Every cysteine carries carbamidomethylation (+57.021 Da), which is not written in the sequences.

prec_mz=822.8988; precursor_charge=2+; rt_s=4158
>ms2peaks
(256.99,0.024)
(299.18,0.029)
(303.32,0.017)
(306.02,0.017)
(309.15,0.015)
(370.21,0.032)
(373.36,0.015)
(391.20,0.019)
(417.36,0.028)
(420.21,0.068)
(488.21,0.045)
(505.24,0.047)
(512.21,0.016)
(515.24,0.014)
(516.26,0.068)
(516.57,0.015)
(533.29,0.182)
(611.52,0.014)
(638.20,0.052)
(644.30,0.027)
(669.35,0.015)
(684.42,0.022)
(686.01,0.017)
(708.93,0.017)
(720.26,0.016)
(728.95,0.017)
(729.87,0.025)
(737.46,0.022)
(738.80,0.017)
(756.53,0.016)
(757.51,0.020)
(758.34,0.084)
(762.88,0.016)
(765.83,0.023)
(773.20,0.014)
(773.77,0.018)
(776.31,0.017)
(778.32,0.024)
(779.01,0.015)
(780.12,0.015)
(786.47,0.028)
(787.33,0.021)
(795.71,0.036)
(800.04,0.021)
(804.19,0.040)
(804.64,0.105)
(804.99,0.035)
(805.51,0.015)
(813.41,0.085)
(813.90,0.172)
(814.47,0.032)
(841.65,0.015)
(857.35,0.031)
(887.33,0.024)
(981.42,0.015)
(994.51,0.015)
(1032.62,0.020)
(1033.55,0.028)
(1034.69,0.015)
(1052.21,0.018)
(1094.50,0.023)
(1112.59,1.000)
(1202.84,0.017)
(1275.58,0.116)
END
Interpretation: INAAYPGTVYYEQR
Match confidence: almost certain
Modified residues: none; Theoretical neutral mass: 1643.7944 Da; Precursor mass error: -6.9 ppm; Cleavages seen: 5 of 13; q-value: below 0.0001; Residues whose order the peaks leave open: I1-A3, P6-T8, Y10-R14
Explained peaks: y5 at 758.34, y6 +V at 857.35, y9 +PGT at 1112.59, y10 +Y at 1275.58, b3 +INA at 299.18, b4 +A at 370.21, b5 +Y at 533.29, b9 at 887.33, y9-H2O at 1094.50, b5-NH3 at 516.26, b10-NH3 at 1033.55, a5 at 505.24, precursor-H2O++ at 813.90, b10-NH3 isotope at 1034.69

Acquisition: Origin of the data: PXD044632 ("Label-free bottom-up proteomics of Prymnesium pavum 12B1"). Derived from Prymnesium parvum. Sample details: strain: 12B1; material: lyophilized cell pellet; extract: tryptic peptides (urea/SDS lysate). The peptides result from digestion with trypsin. Fragment spectra were generated by CID and measured on Orbitrap Fusion. The fragment scans are low resolution (about ±0.5 m/z).